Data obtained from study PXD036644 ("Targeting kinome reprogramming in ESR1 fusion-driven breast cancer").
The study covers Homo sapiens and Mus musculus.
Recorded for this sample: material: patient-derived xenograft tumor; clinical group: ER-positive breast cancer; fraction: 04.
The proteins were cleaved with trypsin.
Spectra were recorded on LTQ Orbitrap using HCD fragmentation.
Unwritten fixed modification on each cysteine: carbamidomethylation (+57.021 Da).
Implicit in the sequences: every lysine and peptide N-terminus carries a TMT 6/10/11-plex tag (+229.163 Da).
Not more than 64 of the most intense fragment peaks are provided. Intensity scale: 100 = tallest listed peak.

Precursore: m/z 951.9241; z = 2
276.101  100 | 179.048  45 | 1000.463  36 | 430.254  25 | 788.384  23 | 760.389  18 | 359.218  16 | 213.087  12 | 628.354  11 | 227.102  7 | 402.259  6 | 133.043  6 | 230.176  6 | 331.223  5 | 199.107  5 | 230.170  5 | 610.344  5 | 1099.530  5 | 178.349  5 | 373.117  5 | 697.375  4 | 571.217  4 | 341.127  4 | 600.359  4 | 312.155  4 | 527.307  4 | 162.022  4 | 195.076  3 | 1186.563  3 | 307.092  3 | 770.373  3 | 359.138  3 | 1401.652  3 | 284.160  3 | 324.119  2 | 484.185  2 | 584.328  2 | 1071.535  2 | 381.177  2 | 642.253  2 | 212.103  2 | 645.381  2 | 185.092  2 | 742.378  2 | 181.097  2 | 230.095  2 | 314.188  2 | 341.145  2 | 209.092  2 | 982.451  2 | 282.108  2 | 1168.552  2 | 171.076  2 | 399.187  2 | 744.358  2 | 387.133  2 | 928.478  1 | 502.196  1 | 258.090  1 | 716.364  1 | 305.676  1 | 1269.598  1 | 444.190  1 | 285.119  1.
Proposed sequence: EAPTCPDVSTNPEPC
Reliability: very strong, 99%
Could also be: none in contention
PTMs: only the fixed ones | Theoretical neutral mass: 1901.8338 Da | Precursor error: -0.1 ppm | Intensity explained: 88% | Cleavages seen: 11 of 14 | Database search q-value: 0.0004 | Taxon: Homo sapiens | Peptide ends: one end was not made by the enzyme | Order not shown by the fragments: P6-D7, T10-N11, P12-E13
Peak labels:
| m/z | ion |
|---|---|
| 133.043 | C(cam) immonium |
| 179.048 | y1+ |
| 181.097 | PT-H2O internal |
| 185.092 | PD-CO internal |
| 199.107 | PT internal |
| 209.092 | PE-H2O internal |
| 212.103 | NP internal |
| 213.087 | PD internal |
| 227.102 | PE internal |
| 230.170 | tag ion |
| 258.090 | y2-H2O+ |
| 276.101 | y2+ |
| 312.155 | PDV internal |
| 331.223 | a1+ |
| 341.127 | PTC-H2O internal |
| 341.145 | NPE internal |
| 359.138 | PTC internal |
| 359.218 | b1+ |
| 373.117 | CPD internal |
| 387.133 | y3-H2O+ |
| 399.187 | PDVS internal |
| 402.259 | a2+ |
| 430.254 | b2+ |
| 484.185 | y4-H2O+ |
| 502.196 | y4+ |
| 527.307 | b3+ |
| 571.217 | PTCPD internal |
| 600.359 | a4+ |
| 610.344 | b4-H2O+ |
| 628.354 | b4+ |
| 760.389 | a5+ |
| 770.373 | b5-H2O+ |
| 788.384 | b5+ |
| 982.451 | b7-H2O+ |
| 1000.463 | b7+ |
| 1071.535 | a8+ |
| 1099.530 | b8+ |
| 1168.552 | b9-H2O+ |
| 1186.563 | b9+ |
| 1269.598 | b10-H2O+ |
| 1401.652 | b11+ |